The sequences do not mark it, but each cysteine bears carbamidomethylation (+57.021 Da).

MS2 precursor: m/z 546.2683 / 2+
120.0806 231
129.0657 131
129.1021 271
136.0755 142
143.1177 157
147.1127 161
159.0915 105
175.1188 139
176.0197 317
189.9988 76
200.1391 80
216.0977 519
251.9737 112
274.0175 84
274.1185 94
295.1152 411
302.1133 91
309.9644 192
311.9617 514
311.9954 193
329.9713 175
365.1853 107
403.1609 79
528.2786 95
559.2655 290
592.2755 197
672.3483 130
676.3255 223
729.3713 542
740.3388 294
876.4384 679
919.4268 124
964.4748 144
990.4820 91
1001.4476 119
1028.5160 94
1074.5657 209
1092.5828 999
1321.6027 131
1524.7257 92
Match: TNFGIGHSMK [near certain]
Formula: C47H74N14O14S
Calculated mass: 1090.5230 Da
Bond coverage: 7 of 9
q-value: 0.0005
Measured neutral mass: 1090.522 Da
Residues whose order the peaks leave open: G6-H7, S8-M9
Fragment ions: y1 +K (147.11), y3 +SM (365.19), y5 +GH (559.27), y6 +I (672.35), y7 +G (729.37), y8 +F (876.44), y9 +N (990.48), b2 +TN (216.10), y1-H2O (129.10), b4-NH3 (403.16), Imm-F (120.08)

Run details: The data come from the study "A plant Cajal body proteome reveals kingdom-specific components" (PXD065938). The material is from Nicotiana benthamiana. Sample details: material: leaf nuclear fractions and isolated Cajal bodies; extract: fluorescence-activated sorted nuclei and particles, crosslink reversed; method: label-free, Orbitrap Exploris 480, top20 HCD; pooled peak list. Cleavage enzyme: trypsin. Fragment m/z values are singly charged equivalents where a charge could be assigned, and as recorded otherwise.